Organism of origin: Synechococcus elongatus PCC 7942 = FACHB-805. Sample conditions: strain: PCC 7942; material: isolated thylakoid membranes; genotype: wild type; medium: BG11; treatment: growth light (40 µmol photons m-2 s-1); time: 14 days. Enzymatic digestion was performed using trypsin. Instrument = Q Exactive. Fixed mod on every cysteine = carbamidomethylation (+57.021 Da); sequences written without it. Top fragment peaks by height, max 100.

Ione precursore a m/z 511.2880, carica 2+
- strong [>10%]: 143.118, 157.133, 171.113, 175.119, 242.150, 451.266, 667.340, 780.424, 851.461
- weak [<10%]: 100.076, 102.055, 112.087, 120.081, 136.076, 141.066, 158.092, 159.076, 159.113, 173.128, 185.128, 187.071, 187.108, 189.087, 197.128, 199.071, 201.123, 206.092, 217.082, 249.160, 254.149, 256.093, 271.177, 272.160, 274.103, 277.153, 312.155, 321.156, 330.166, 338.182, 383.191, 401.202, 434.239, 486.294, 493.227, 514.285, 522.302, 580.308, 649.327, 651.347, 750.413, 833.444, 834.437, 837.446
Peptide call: AVALSELYR
Certainty: 99%
Formula: C46H76N12O14
Mass error: +1.0 ppm
Cleavages seen: 7 of 8
Measured neutral mass: 1020.561 Da
Stretches of unproven order: A1-V2
Fragment annotation: 143.118 (a2), 171.113 (b2), 851.461 (y7), 667.340 (y5), 242.150 (b3), 175.119 (y1), 780.424 (y6), 157.133 (internal AL-CO), 451.266 (y3), 580.308 (y4), 321.156 (y2-NH3), 185.128 (internal AL), 217.082 (internal SE), 330.166 (internal LSE), 136.076 (Y immonium), 338.182 (y2), 158.092 (y1-NH3), 434.239 (y3-NH3), 401.202 (internal ALSE), 102.055 (E immonium), 312.155 (internal LSE-H2O), 249.160 (internal LY-CO), 112.087 (R-NH3 immonium), 189.087 (internal SE-CO), 272.160 (internal ALS), 201.123 (internal LS), 199.071 (internal SE-H2O), 833.444 (y7-H2O), 649.327 (y5-H2O), 254.149 (internal ALS-H2O), 834.437 (y7-NH3), 173.128 (internal LS-CO), 277.153 (internal LY), 493.227 (internal SELY)